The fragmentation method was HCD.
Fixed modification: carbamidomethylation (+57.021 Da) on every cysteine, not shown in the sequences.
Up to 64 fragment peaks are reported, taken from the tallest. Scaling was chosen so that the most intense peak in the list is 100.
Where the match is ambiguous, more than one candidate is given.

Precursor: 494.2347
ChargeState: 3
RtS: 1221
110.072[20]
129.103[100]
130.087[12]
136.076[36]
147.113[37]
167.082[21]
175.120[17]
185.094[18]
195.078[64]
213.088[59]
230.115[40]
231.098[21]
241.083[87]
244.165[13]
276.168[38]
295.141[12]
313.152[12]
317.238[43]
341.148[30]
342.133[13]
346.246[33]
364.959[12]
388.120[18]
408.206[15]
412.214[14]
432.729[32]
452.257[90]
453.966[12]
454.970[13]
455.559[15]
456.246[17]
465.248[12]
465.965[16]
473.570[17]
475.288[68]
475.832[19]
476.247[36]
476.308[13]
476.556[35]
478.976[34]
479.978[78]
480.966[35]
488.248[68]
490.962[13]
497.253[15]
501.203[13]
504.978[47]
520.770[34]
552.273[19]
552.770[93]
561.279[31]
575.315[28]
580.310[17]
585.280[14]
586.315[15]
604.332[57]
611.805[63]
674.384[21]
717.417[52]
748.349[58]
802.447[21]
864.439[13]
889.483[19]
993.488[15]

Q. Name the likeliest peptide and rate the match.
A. EETQEM(ox)LEEAKK
Estimated confidence: almost certain, 99%

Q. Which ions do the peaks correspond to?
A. y1-H2O 129.103, y9-NH3++ 552.770, b2-H2O 241.083, y8-H2O++ 488.248, y4 475.288, y10++ 611.805, y5 604.332, y6 717.417, y1 147.113, y3 346.246, y7++ 432.729, y9++ 561.279, a2 231.098, y9-H2O++ 552.273, y10+++ 408.206, y8 993.488, y5-H2O 586.315, y8++ 497.253, b3-H2O 342.133, y1-NH3 130.087